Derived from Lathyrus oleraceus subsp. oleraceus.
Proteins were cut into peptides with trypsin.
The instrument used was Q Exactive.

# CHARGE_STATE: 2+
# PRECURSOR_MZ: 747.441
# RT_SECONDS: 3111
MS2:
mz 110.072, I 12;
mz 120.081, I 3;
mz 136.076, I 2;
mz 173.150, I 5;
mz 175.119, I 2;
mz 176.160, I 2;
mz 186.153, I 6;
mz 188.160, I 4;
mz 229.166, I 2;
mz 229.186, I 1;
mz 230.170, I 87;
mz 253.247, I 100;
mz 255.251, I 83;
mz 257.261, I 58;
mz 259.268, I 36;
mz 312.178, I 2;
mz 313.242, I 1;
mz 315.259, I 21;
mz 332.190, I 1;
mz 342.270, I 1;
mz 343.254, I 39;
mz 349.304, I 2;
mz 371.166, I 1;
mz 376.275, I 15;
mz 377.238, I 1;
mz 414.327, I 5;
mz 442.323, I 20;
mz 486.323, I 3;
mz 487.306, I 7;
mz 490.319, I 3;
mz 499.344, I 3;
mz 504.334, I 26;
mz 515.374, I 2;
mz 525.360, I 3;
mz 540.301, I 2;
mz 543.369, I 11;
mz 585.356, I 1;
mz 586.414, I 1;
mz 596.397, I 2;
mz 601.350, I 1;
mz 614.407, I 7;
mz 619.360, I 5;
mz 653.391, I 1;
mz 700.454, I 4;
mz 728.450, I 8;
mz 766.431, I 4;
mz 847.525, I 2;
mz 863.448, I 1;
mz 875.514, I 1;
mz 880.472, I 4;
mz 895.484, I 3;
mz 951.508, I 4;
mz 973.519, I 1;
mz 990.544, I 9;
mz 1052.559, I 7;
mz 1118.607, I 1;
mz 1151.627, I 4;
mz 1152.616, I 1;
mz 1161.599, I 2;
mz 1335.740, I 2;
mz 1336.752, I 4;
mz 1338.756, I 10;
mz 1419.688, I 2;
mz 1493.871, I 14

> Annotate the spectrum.
mz,ion
230.170,intact tag
343.254,b1
504.334,y2
315.259,a1
442.323,b2
376.275,y1
1493.871,parent
543.369,b3
990.544,b7
728.450,b5
1052.559,y7
614.407,b4
487.306,y2-NH3
414.327,a2
619.360,y3
766.431,y4
951.508,y6
880.472,y5
1151.627,y8
700.454,a5
120.081,imm. F
486.323,y2-H2O
525.360,b3-H2O
515.374,a3
596.397,b4-H2O
847.525,a6
863.448,y5-NH3
1118.607,b8
586.414,a4
973.519,b7-NH3
601.350,y3-H2O
875.514,b6

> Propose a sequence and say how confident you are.
(tmt)-LVTANFDQK(tmt)
Estimated probability: 99%

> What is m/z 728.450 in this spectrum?
The peak at m/z 728.450 comes from b5, that is, the first 5 residues (LVTAN), charge 1+.

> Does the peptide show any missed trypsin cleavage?
Missed sites: 0.